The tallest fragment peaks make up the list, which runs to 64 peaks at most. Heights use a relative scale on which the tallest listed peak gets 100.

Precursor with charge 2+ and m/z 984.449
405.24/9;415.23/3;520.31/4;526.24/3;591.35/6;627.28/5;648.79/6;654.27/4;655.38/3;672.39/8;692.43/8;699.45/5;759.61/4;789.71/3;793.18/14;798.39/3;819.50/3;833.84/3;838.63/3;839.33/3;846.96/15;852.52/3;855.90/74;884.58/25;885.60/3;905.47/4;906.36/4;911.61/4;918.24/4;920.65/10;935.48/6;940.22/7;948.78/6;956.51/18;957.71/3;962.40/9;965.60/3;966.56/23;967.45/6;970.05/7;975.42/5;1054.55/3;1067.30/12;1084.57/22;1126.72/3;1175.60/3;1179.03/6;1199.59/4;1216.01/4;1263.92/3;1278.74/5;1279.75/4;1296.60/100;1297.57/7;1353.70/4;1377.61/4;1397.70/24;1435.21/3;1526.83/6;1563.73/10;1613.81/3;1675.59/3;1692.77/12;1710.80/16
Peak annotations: y3 +ETR (405.24); y4 +D (520.31); y5 +A (591.35); y6 +T (692.43); y8 +YT (956.51); y9 +Q (1084.57); y10 +D (1199.59); y11 +P (1296.60); y11++ (648.79); y12 +T (1397.70); y12++ (699.45); y13 +E (1526.83); y14 +S (1613.81); y15 +P (1710.80); y15++ (855.90); y16++ +E (920.65); b6 (672.39); b8 +PD (884.58); b10 +QY (1175.60); b12 +TT (1377.61); b14 +AD (1563.73); b15 +E (1692.77); y11-H2O (1278.74); b15++ or y15-H2O++ (846.96); b8 M+1 (885.60); y11-H2O M+1 (1279.75); y11 M+1 (1297.57)
Ranking:
- KEPSETPDQYTTADETR (99%)
Modifications: none
Calculated monoisotopic mass: 1966.8756 Da
Explained intensity: 68%
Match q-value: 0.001
Measured neutral mass: 1966.883 Da
Termini: one end was not made by the enzyme

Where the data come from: Biological source: Canis lupus familiaris. The sample: strain: MDCK; material: extracellular vesicles from conditioned medium; medium: MEM with 5% exosome-depleted FBS; extract: ultracentrifugation pellet, tryptic digest. Enzyme: trypsin. Acquisition instrument: LTQ Orbitrap Elite. Fragments were measured at unit resolution, so match them within 0.5 m/z.